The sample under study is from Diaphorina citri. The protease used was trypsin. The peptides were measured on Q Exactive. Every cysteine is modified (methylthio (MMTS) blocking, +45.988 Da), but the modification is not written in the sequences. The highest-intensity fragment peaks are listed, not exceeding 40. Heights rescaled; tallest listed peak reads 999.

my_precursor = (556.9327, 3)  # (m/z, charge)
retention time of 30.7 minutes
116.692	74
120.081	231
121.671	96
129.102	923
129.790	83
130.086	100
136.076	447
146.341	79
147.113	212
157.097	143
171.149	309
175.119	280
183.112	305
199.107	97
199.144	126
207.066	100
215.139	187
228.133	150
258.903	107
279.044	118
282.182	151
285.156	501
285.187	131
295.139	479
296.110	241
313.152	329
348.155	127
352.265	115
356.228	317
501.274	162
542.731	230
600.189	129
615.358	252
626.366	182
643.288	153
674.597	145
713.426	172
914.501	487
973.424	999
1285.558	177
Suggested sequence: AGVGVPSQPTDNHLCK
Est. probability: 90%
Matched intensity: 47%
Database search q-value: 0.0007
Precursor neutral mass: 1667.776 Da
Order not shown by the fragments: A1-V3, P6-Q8, P9-L14
Fragment annotation:
116.692	74 [?]
120.081	231 [?]
121.671	96 [?]
129.102	923 [y1-H2O]
129.790	83 [?]
130.086	100 [y1-NH3]
136.076	447 [?]
146.341	79 [?]
147.113	212 [y1]
157.097	143 [?]
171.149	309 [?]
175.119	280 [?]
183.112	305 [?]
199.107	97 [?]
199.144	126 [?]
207.066	100 [?]
215.139	187 [?]
228.133	150 [b3]
258.903	107 [?]
279.044	118 [?]
282.182	151 [?]
285.156	501 [b4]
285.187	131 [?]
295.139	479 [PSQ-H2O internal]
296.110	241 [y2]
313.152	329 [PSQ internal]
348.155	127 [?]
352.265	115 [?]
356.228	317 [?]
501.274	162 [?]
542.731	230 [y9-NH3++]
600.189	129 [?]
615.358	252 [?]
626.366	182 [?]
643.288	153 [y11++]
674.597	145 [?]
713.426	172 [?]
914.501	487 [?]
973.424	999 [y8]
1285.558	177 [y11]